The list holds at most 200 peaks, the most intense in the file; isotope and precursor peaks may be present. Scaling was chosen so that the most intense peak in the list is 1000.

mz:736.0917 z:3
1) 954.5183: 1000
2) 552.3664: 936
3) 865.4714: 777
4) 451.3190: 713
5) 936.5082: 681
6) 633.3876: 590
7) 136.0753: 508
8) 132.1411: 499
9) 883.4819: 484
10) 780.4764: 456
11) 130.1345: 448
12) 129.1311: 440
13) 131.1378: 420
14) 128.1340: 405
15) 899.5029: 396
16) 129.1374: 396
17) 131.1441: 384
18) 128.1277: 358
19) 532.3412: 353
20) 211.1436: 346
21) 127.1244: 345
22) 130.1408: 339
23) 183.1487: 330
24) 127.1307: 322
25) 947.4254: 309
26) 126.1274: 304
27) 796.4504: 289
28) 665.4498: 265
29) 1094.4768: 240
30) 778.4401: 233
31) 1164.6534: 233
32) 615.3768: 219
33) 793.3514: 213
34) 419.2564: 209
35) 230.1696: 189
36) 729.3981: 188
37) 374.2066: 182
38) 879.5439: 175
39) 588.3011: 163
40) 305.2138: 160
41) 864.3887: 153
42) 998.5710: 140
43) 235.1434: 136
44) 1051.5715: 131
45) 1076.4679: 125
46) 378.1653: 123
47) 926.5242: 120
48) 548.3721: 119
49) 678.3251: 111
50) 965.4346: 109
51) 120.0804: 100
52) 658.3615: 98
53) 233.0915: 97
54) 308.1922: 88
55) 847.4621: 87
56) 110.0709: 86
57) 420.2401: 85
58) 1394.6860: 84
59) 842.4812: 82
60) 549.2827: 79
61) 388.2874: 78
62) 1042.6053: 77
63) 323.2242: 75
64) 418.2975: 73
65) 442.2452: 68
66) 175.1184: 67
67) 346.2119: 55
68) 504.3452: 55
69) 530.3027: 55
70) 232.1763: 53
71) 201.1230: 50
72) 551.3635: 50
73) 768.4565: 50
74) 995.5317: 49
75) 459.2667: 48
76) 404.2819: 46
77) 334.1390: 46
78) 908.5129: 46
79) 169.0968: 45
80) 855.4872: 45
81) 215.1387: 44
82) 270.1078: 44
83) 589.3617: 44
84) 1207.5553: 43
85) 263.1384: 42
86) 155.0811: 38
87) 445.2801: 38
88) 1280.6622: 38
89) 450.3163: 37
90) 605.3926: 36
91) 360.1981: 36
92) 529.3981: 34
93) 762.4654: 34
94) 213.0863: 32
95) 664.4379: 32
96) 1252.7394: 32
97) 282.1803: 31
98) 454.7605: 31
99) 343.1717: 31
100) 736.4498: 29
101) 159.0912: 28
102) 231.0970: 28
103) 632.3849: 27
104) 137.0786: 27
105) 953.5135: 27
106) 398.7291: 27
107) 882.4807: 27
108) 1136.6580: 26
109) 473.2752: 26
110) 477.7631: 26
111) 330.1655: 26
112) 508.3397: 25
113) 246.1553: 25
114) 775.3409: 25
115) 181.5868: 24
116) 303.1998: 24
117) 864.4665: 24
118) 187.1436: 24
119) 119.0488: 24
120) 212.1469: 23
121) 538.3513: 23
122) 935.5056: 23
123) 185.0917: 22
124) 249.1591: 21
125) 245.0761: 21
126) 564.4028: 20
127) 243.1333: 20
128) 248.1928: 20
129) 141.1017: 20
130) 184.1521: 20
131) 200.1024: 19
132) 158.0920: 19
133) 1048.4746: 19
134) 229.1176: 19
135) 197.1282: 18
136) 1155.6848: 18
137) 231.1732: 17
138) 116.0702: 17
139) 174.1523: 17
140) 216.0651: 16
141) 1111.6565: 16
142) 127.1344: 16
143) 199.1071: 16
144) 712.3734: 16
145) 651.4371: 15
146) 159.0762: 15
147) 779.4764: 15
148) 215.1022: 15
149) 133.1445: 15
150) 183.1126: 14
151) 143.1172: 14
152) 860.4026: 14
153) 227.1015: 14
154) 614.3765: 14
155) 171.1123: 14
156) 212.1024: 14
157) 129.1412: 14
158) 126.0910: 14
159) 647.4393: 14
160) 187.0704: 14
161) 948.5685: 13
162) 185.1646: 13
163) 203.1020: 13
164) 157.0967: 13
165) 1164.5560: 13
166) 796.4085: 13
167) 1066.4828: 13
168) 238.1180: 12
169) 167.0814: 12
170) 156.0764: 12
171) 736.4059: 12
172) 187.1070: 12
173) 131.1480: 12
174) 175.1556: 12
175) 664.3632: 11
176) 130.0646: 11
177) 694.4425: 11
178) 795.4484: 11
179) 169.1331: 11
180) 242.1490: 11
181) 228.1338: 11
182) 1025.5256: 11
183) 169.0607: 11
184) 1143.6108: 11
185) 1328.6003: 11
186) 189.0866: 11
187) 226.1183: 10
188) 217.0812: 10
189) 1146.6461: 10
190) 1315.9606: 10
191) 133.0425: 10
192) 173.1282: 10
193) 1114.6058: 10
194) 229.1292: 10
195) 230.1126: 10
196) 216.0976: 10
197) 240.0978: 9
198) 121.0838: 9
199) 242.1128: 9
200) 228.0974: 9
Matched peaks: 954.5183 -> b6, 552.3664 -> y2, 865.4714 -> b5-H2O, 451.3190 -> y1, 936.5082 -> b6-H2O, 633.3876 -> b3, 136.0753 -> Y immonium, 132.1411 -> reporter, 883.4819 -> b5, 780.4764 -> y4, 130.1345 -> reporter, 129.1311 -> reporter, 131.1378 -> reporter, 128.1340 -> reporter, 129.1374 -> reporter, 131.1441 -> reporter, 128.1277 -> reporter, 532.3412 -> b2, 211.1436 -> int(PL), 127.1244 -> reporter, 130.1408 -> reporter, 183.1487 -> int(PL-CO), 127.1307 -> reporter, 126.1274 -> reporter, 796.4504 -> b4, 665.4498 -> y3, 778.4401 -> b4-H2O, 1164.6534 -> b8, 615.3768 -> b3-H2O, 419.2564 -> b1, 374.2066 -> int(PLY), 879.5439 -> y5, 588.3011 -> int(PLYVD), 305.2138 -> tag ion, 235.1434 -> int(YV-CO), 1051.5715 -> b7, 378.1653 -> int(YVD), 926.5242 -> a6, 1042.6053 -> y6, 504.3452 -> a2, 201.1230 -> int(DI-CO), 768.4565 -> a4, 169.0968 -> int(AP), 855.4872 -> a5, 215.1387 -> int(LT), 263.1384 -> int(YV), 605.3926 -> a3, 762.4654 -> y4-H2O, 1252.7394 -> y8, 282.1803 -> int(APL), 137.0786 -> Y immonium isotope, 1136.6580 -> a8, 473.2752 -> int(PLYV), 330.1655 -> int(DIT), 187.1436 -> int(LT-CO), 212.1469 -> int(PL) isotope, 141.1017 -> int(AP-CO), 184.1521 -> int(PL-CO) isotope, 229.1176 -> int(DI), 197.1282 -> int(LT-H2O), 1155.6848 -> y7, 127.1344 -> reporter, 159.0762 -> int(SA), 215.1022 -> int(VD), 133.1445 -> reporter, 129.1412 -> reporter, 647.4393 -> y3-H2O, 187.1070 -> int(VD-CO), 131.1480 -> reporter, 1146.6461 -> b8-H2O
Sequences that fit:
1. (tmtpro)-NLTYSAPLYVDITK(tmtpro) | high
Modified residues: a TMTpro tag on the N-terminus and a TMTpro tag on K14
Calculated mass: 2205.2542 Da
Precursor error: -0.4 ppm
Share of listed intensity explained: 73%
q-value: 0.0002
Protein match: DNA-directed RNA polymerase II subunit RPB2 (Polr2b, Q8CFI7)
Residues: 117-130
Precursor neutral mass: 2205.253 Da
Order taken from the database: none

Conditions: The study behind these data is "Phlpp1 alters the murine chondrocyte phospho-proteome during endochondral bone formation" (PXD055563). Species: Mus musculus. Sample details: material: chondrocytes; extract: total protein (unenriched); fraction: 01. Peptides were produced with trypsin as the protease. The measurements were made on Orbitrap Fusion Lumos.